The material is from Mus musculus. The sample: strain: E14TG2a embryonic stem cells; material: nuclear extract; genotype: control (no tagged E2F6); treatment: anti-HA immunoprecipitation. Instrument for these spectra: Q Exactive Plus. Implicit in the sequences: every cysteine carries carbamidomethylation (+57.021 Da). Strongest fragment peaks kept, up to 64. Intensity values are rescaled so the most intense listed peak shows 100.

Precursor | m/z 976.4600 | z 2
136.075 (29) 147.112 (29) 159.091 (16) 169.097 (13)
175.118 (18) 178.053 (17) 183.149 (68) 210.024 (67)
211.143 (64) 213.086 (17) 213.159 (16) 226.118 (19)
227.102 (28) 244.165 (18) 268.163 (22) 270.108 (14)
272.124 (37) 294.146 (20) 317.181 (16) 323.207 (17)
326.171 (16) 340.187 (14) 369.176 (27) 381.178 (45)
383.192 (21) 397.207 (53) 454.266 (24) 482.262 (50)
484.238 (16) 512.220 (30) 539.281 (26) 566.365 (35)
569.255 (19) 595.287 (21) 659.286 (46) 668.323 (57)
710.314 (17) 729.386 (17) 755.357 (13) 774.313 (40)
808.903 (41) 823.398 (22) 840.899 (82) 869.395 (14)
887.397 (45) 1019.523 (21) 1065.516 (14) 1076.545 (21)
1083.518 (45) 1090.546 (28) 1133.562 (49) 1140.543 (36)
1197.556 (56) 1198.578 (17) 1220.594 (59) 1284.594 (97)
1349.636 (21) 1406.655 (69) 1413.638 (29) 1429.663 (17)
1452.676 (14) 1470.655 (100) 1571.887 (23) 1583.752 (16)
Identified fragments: 147.112 = y1, 294.146 = y2, 381.178 = y3, 512.220 = y4, 659.286 = y5, 774.313 = y6, 887.397 = y7, 1083.518 = y9, 1140.543 = y10, 1197.556 = y11, 1284.594 = y12, 1413.638 = y13, 1470.655 = y14, 1583.752 = y15, 840.899 = y16^2, 272.124 = b3, 369.176 = b4, 482.262 = b5, 539.281 = b6, 668.323 = b7, 755.357 = b8, 869.395 = b10, 1065.516 = b12, 317.181 = y3-64, 595.287 = y5-64, 710.314 = y6-64, 823.398 = y7-64, 1019.523 = y9-64, 1076.545 = y10-64, 1133.562 = y11-64, 1220.594 = y12-64, 1349.636 = y13-64, 1406.655 = y14-64, 808.903 = y16-64^2, 454.266 = a5, 183.149 = internal PL-28, 211.143 = internal PL, 213.086 = internal DP, 213.159 = internal VL, 268.163 = internal PLG, 270.108 = internal GDP, 326.171 = internal DPL, 383.192 = internal GDPL, 397.207 = internal PLGE, 484.238 = internal PLGES, 1198.578 = y11 iso1
Best candidate: VGDPLGESGGPVLDFMSM[Oxidation]K
Est. probability: 98%
Formula: C84H134N20O29S2 | Intensity explained: 80% | Backbone bonds with an ion: 15 of 18 | Source protein: Bromodomain-containing protein 9 (Brd9, Q3UQU0) | Organism: Mus musculus | Neutral mass: 1950.905 Da | Order not shown by the fragments: V1-D3, P11-V12